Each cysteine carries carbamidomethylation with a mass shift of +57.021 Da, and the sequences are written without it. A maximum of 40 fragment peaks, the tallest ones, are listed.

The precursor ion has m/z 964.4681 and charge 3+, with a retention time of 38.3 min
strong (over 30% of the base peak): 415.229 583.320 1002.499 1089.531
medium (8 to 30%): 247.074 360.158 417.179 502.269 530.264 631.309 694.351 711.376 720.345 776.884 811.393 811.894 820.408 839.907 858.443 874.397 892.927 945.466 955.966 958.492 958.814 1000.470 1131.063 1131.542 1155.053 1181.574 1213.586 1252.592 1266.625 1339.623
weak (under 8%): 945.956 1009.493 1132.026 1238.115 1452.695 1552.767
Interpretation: MDIGLTNEKPNPELSYSGSFQPAPGNK - 0.99
Elemental formula: C126H195N33O43S
Calculated mass: 2890.3807 Da
Precursor mass error: +0.6 ppm
Intensity explained: 87%
Observed mass: 2890.382 Da
Annotation: 247.07: b2; 360.16: b3; 415.23: y4; 417.18: b4; 502.27: a5; 530.26: b5; 583.32: y6; 631.31: b6; 694.35: y7-NH3; 711.38: y7; 720.35: b13++; 776.88: b14++; 811.39: b15-H2O++; 811.89: b15-NH3++; 820.41: b15++; 839.91: y16++; 858.44: y8; 874.40: b8; 892.93: b16-H2O++; 945.47: y9; 1002.50: b9; 1009.49: y19++; 1089.53: y11; 1155.05: b21++; 1181.57: y22++; 1213.59: b11; 1238.12: y23++; 1252.59: y12; 1266.63: y24++; 1339.62: y13; 1452.70: y14; 1552.77: b14

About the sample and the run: Sample details: run type: standard. Fragmented by HCD. Material: synthetic peptides.